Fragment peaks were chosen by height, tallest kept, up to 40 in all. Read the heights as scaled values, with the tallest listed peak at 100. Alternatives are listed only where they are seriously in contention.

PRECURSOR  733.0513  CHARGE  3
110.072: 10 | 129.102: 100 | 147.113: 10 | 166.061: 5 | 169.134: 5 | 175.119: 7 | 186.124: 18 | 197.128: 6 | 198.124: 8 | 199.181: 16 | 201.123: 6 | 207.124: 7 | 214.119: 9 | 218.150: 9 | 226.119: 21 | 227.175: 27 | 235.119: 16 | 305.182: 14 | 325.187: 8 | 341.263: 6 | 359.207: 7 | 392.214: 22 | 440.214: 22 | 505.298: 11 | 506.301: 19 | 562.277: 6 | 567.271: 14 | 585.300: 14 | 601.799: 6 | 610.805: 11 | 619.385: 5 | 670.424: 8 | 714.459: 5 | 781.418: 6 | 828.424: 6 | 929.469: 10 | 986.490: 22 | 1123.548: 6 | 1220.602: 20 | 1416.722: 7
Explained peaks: 175.119 y1 +R | 359.207 y3 +SP | 585.300 y5 +PE | 828.424 y8 +GSV | 929.469 y9 +T | 986.490 y10 +G | 1123.548 y11 +H | 562.277 y11++ | 1220.602 y12 +P | 610.805 y12++ | 1416.722 y14 +PV | 214.119 b2 +(+57.02)-VG | 781.418 b7 | 601.799 y12-H2O++ | 325.187 b3-NH3 | 129.102 a1 | 186.124 a2 | 169.134 internal-PV-CO | 197.128 internal-PV | 198.124 internal-PQ-CO | 207.124 internal-PH-CO | 226.119 internal-PQ | 235.119 internal-PH | 440.214 internal-PQVD | 110.072 immonium H
Proposed peptide: (+57.02)-VGKPQVDPVPHGTGSVPESPR, 0.70
Measured neutral mass: 2196.132 Da

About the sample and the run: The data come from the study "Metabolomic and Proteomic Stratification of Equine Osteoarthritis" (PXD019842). Species of origin: Equus caballus. Sample conditions: material: synovial fluid; extract: native (no depletion). Peptides were produced with trypsin as the protease. Mass spectrometer: Q Exactive.